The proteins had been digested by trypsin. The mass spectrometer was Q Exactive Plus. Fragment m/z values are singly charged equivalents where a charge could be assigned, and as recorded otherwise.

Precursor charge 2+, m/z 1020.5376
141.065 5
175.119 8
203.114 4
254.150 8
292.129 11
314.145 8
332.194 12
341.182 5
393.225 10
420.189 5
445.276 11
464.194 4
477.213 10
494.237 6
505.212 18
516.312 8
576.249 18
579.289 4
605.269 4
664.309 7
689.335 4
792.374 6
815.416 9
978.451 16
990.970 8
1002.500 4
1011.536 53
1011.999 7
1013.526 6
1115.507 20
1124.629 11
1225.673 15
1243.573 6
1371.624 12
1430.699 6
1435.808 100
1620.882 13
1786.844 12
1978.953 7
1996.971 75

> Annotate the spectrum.
y1: 175.119
b2: 292.129
int QQG: 314.145
y3: 393.225
b3: 420.189
b4: 477.213
y5: 579.289
b5: 605.269
y9: 1011.536
y10: 1124.629
y13: 1435.808
y15: 1620.882

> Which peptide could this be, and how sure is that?
YQQGQPLTLPVHVADAFR (high)

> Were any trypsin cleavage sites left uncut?
No, none.

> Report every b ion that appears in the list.
b2, b3, b4 and b5.

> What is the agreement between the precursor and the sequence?
The theoretical value, m/z 1020.5367, yields a relative error of +0.9 ppm.

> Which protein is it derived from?
Aminopeptidase N (DN595_14975, A0AB37VG18), residues 583 to 600; the same sequence is also encoded elsewhere (other genes: 3).